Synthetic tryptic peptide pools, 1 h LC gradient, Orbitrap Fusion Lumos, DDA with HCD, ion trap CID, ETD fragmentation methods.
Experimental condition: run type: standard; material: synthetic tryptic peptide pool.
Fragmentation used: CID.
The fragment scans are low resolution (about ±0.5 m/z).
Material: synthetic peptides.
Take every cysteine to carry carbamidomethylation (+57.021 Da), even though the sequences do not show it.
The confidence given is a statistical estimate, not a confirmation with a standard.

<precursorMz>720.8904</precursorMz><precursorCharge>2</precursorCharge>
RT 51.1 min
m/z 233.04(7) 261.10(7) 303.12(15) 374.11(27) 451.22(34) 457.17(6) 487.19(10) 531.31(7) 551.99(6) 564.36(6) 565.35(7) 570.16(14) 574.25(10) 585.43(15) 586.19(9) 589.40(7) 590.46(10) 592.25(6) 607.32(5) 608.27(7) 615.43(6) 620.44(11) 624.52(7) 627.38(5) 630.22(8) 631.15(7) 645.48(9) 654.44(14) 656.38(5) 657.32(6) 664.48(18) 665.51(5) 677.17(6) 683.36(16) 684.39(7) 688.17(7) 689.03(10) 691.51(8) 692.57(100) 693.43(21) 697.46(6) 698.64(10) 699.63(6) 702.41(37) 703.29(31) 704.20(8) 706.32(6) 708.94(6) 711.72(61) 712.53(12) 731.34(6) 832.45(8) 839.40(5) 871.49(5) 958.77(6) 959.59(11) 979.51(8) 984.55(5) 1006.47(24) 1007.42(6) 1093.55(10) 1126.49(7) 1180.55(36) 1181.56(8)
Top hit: FLSSPLLILHGED
Estimated probability: 99%
Modifications: none
Chemical formula: C67H105N15O20
Error: +0.1 ppm
Bonds covered: 7 of 12
Fragment matches:
- precursor-H2O++, 711.72
- y11, 1180.55
- y9, 1006.47
- y6, 683.36
- b12++, 654.44
- y5, 570.16
- y10, 1093.55
- b12-H2O++ or b6, 645.48
- y11 M+1, 1181.56
- y6 M+1, 684.39
- b2, 261.10
- a2, 233.04
- y9 M+1, 1007.42
- y4, 457.17
- b8, 871.49
- b6-H2O, 627.38
- b9, 984.55